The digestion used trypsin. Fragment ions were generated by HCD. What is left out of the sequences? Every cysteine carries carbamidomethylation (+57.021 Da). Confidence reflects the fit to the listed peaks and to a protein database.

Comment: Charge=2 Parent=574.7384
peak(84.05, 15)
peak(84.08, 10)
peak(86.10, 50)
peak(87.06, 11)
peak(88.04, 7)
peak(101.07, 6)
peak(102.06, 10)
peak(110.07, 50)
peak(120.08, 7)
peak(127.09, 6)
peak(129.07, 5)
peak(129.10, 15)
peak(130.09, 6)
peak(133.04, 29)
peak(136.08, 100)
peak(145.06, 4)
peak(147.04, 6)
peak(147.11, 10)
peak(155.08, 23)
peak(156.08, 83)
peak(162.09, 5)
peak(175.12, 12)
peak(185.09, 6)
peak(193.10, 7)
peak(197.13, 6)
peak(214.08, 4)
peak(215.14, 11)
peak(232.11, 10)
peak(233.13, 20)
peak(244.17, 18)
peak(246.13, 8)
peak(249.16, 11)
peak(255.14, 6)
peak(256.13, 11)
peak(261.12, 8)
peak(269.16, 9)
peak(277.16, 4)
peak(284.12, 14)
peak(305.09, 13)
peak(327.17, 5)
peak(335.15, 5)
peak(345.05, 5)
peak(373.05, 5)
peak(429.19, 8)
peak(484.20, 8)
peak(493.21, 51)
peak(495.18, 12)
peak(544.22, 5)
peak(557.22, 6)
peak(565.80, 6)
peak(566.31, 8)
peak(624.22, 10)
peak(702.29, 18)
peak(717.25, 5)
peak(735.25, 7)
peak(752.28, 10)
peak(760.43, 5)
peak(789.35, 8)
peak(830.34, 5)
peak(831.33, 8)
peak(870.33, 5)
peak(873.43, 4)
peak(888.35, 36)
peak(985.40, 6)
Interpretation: YPGEGTDCIH, 0.99
Elemental formula: C48H69N13O18S
Calculated monoisotopic mass: 1147.4604 Da
Error: +1.6 ppm
Share of listed intensity explained: 65%
Bond coverage: 8 of 9
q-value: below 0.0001
Order taken from the database: G5-T6
What each peak is: 84.05 (immonium E-H2O), 86.10 (immonium L/I), 88.04 (immonium D), 102.06 (immonium E), 110.07 (immonium H), 127.09 (int(PG-CO)), 133.04 (immonium C(cam)), 136.08 (immonium Y), 155.08 (int(PG)), 156.08 (y1), 233.13 (a2), 261.12 (b2), 269.16 (y2), 284.12 (int(PGE)), 429.19 (y3), 484.20 (y9-H2O²⁺), 493.21 (y9²⁺), 544.22 (y4), 557.22 (int(PGEGTD)), 702.29 (y6), 831.33 (y7), 870.33 (y8-H2O), 888.35 (y8), 985.40 (y9)